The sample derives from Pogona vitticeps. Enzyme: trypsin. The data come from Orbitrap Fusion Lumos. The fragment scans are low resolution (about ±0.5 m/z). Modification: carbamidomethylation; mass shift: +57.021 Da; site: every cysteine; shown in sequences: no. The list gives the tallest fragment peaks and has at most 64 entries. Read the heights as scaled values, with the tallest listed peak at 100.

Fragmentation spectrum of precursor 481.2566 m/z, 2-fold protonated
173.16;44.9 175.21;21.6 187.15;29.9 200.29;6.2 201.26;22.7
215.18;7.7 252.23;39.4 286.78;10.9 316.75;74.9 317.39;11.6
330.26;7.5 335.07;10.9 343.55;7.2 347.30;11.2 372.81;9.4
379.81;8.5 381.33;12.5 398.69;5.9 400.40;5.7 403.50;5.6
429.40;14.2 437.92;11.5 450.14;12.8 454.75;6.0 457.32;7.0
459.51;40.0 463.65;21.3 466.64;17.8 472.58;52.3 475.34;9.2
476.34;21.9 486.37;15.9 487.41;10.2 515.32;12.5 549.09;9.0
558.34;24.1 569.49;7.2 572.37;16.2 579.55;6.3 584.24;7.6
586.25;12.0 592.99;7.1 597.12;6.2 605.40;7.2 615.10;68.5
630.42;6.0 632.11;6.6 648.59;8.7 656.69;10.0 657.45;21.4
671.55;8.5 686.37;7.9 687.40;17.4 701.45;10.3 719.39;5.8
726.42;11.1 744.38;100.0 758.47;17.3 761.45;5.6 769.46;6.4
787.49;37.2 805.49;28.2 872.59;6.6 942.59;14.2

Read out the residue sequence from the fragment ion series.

A neutral mass of 960.499 Da follows from the precursor at m/z 481.2566 with charge 2+.

y ladder (C-terminus first), start = water + proton (19.018):
y1 175.21: +156.19 = R
y3 347.30: +172.09 = a gap that fits A + T, or D + G (order open)
y ion 761.45: +414.15 = a gap that this step does not resolve
Last y ion to whole peptide (MH+): 200.06 = a gap that fits A + E, or L/I + S, or T + V (order open)

b ladder as read from the N-terminus, with a proton (1.007) as the base:
b2 201.26: +200.25 = a gap that fits A + E, or L/I + S, or T + V (order open)
b4 459.51: +258.25 = a gap consistent with E + E
b6 686.37: +226.86 = a gap that fits A + R, or K/Q + V, or L/I + N (order open)
b7 787.49: +101.12 = T
Interval from the last b ion to the full peptide (MH+ less H2O): 156.01 = R

Given the precursor mass, the b ion at 459.51 and the y ion at 347.30 break bonds that are 155.70 apart: R
Given the precursor mass, the b ion at 686.37 and the y ion at 347.30 break bonds that are 71.16 apart: A

Putting the steps together: [200.25 Da][258.25 Da]RATR. This is not a full sequence.

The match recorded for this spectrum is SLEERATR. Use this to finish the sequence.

- SL: calculated 200.116, observed 200.25
- EE: calculated 258.085, observed 258.25
Whole peptide: calculated 960.499 Da, measured 960.499.

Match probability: 0.99
Annotation: 316.75: y5^2 | 472.58: parent-H2O^2 | 173.16: a2 | 459.51: b4 | 252.23: y4^2 | 787.49: b7 | 201.26: b2 | 175.21: y1 | 486.37: y4-NH3 | 381.33: y6^2 | 437.92: y7^2 | 347.30: y3 | 686.37: b6 | 769.46: b7-H2O | 761.45: y6